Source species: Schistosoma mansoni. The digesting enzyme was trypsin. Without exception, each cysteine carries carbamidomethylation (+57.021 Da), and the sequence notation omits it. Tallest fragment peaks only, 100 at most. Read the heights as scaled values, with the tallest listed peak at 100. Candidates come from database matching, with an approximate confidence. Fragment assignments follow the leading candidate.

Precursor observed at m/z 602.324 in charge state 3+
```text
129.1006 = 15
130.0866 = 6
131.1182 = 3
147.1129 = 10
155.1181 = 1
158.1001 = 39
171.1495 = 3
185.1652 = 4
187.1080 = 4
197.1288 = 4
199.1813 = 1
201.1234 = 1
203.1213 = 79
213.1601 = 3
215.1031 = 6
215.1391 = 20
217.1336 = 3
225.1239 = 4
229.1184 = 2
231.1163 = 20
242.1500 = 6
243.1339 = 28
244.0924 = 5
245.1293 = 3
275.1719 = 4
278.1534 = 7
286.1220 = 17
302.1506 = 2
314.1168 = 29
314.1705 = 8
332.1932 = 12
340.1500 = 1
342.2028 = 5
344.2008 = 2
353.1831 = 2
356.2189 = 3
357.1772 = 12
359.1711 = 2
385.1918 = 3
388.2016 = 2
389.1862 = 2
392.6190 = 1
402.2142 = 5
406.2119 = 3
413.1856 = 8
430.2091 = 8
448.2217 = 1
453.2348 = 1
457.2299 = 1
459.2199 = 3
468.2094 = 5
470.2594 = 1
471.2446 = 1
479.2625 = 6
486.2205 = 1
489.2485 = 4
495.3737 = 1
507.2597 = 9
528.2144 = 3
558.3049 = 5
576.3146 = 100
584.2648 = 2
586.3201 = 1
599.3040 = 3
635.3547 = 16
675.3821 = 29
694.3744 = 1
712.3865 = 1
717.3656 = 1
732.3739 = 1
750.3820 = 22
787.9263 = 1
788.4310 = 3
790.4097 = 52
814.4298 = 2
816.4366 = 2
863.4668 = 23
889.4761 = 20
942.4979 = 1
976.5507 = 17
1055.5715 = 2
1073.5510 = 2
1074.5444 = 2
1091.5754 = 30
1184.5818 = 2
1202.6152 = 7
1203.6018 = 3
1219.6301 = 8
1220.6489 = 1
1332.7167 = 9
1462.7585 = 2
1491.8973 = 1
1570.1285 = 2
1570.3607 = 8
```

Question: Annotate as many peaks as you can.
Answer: 147.1129 y1 | 278.1534 y2 | 406.2119 y3 | 507.2597 y4 | 635.3547 y5 | 750.3820 y6 | 863.4668 y7 | 976.5507 y8 | 1091.5754 y9 | 1219.6301 y10 | 1332.7167 y11 | 787.9263 y13²⁺ | 231.1163 b2 | 344.2008 b3 | 942.4979 b8 | 1055.5715 b9 | 129.1006 y1-H2O | 130.0866 y1-NH3 | 388.2016 y3-H2O | 389.1862 y3-NH3 | 489.2485 y4-H2O | 245.1293 y4-H2O²⁺ | 732.3739 y6-H2O | 1074.5444 y9-NH3 | 1202.6152 y10-NH3 | 203.1213 a2 | 342.2028 internal VLE | 356.2189 internal LEL | 357.1772 internal LQD | 457.2299 internal DLLD | 470.2594 internal LQDL | 486.2205 internal ELQD

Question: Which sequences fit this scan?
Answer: MVLELQDLLDKTQMK 99%

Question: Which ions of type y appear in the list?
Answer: y1, y2, y3, y4, y5, y6, y7, y8, y9, y10, y11 and y13.